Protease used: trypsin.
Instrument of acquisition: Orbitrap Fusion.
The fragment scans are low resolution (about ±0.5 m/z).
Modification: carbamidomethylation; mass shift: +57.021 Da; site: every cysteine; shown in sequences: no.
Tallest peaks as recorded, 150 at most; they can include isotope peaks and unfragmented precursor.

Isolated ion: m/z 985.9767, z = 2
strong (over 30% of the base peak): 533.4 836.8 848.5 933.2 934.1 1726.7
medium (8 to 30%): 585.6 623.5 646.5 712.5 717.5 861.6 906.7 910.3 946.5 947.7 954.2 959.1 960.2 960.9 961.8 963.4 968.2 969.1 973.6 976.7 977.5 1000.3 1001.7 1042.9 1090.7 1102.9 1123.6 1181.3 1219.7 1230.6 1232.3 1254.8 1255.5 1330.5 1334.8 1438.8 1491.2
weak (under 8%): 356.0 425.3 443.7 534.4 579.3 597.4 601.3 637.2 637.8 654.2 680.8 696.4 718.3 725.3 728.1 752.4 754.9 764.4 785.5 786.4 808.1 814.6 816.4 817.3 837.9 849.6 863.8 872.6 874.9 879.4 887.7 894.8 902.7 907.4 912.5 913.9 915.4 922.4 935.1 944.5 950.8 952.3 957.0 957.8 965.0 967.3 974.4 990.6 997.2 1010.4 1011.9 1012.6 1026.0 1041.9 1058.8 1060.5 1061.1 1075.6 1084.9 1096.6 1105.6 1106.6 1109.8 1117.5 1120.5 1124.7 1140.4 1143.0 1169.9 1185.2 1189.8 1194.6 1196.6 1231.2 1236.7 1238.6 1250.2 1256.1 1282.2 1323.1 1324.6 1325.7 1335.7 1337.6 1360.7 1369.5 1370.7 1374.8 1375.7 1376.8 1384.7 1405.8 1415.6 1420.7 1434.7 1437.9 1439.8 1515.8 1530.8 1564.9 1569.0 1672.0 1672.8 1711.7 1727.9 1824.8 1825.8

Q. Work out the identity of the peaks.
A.
533.4 → y4
534.4 → y4 13C
646.5 → y5
717.5 → y6
718.3 → y6 13C
752.4 → b7
848.5 → y7
849.6 → y7 13C
1010.4 → b9
1090.7 → y9
1105.6 → b10-H2O
1106.6 → b10-H2O 13C
1123.6 → b10
1124.7 → b10 13C
1219.7 → y10
1325.7 → b12
1334.8 → y11
1335.7 → y11 13C
1405.8 → y12
1420.7 → b13-H2O
1438.8 → b13
1439.8 → b13 13C
1711.7 → b15

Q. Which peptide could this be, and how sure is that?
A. ISSDYADEELMAICILK
ID confidence: high, 99%

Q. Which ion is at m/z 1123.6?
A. The signal at m/z 1123.6 corresponds to b10, namely the first 10 residues (ISSDYADEEL), charge 1+.

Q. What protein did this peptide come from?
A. Hypoxanthine phosphoribosyltransferase (hpt, A0ABT5UKQ0), residues 26 to 42; the same sequence is also encoded elsewhere (other genes: 1).

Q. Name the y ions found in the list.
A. y4, y5, y6, y7, y9, y10, y11 and y12.